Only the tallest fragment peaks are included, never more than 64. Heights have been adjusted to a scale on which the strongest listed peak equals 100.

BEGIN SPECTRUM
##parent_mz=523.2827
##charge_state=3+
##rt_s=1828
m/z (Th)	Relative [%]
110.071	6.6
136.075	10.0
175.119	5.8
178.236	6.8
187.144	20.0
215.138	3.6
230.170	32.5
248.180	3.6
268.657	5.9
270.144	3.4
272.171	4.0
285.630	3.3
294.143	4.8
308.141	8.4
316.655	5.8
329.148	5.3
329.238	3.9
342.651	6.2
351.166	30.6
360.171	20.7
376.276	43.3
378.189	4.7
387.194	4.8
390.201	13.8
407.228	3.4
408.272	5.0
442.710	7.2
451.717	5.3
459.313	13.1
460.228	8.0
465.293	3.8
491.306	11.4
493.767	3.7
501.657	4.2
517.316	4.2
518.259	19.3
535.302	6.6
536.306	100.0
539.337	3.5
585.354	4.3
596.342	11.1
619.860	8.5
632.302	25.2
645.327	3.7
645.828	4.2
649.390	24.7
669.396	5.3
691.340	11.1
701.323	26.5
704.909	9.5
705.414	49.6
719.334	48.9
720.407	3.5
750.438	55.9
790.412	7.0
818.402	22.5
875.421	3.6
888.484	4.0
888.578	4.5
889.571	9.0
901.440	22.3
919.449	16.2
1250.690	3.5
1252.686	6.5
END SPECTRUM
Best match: [TMT6plex]-C[Carbamidomethyl]QNSVTIC[Carbamidomethyl]K[TMT6plex]
Conf.: 99%
Elemental formula: C59[13C]8H116N16[15N]2O20S2; Theoretical neutral mass: 1566.8264 Da; Precursor mass error: -0.1 ppm; Share of listed intensity explained: 59%; Bonds covered: 8 of 8; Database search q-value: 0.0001; Protein match: Thrombospondin 1 (THBS1, A0ABI7YQD1); Position in protein: 341-349; Organism: Felis catus; Residues whose order the peaks leave open: none
Marked peaks:
ion	m/z
y1	376.276
y2	536.306
y2^2+	268.657
y3	649.390
y4	750.438
b1	390.201
b2	518.259
b3	632.302
b4	719.334
b5	818.402
b6	919.449
b4-H2O	701.323
b6-H2O	901.440
a4	691.340
a5	790.412
int TI-CO	187.144
int TI	215.138
whole tag	230.170

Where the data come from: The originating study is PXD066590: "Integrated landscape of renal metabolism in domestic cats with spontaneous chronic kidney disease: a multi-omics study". Sample from Felis catus. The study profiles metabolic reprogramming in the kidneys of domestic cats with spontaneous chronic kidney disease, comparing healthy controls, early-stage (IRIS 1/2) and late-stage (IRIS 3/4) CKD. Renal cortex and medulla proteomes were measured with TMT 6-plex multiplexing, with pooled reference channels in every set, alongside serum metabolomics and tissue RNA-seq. The protease used was trypsin. The instrument in this experiment was Orbitrap Fusion Lumos.